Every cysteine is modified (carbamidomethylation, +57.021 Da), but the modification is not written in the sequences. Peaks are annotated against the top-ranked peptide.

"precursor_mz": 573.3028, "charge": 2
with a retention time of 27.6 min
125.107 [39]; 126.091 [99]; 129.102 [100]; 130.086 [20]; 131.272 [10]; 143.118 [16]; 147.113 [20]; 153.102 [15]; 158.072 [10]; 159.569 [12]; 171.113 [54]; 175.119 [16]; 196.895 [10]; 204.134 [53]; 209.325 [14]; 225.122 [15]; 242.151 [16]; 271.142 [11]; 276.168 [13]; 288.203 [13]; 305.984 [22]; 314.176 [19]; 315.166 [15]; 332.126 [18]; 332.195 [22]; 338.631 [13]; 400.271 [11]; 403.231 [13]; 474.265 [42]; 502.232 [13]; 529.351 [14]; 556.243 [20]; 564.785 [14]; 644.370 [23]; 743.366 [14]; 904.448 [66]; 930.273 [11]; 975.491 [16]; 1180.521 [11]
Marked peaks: 129.102 = y1-H2O | 130.086 = y1-NH3 | 143.118 = a1 | 147.113 = y1 | 171.113 = b1 | 204.134 = y2 | 225.122 = b2-NH3 | 242.151 = b2 | 314.176 = y7-NH3 2+ | 315.166 = y3-NH3 | 332.126 = internal-AME | 332.195 = y3 | 403.231 = y4 | 474.265 = y5 | 502.232 = b4 | 556.243 = b5-NH3 | 564.785 = p-NH3 2+ | 644.370 = y7 | 743.366 = b7 | 904.448 = y9 | 975.491 = y10
Candidates, best first:
#1 [Acetyl]-KAMEAVAAQGK (confidence 90%)
Precursor neutral mass: 1144.591 Da
Residues the ladder does not order: M3-E4, A5-V6

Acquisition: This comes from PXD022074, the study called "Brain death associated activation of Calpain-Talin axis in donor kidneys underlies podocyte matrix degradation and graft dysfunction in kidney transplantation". The sample was prepared from Homo sapiens. The sample: run type: fraction series; material: kidney cortex biopsy, pooled; fraction: gel slice 18. The proteins were cleaved with trypsin. The mass spectrometer was Q Exactive HF.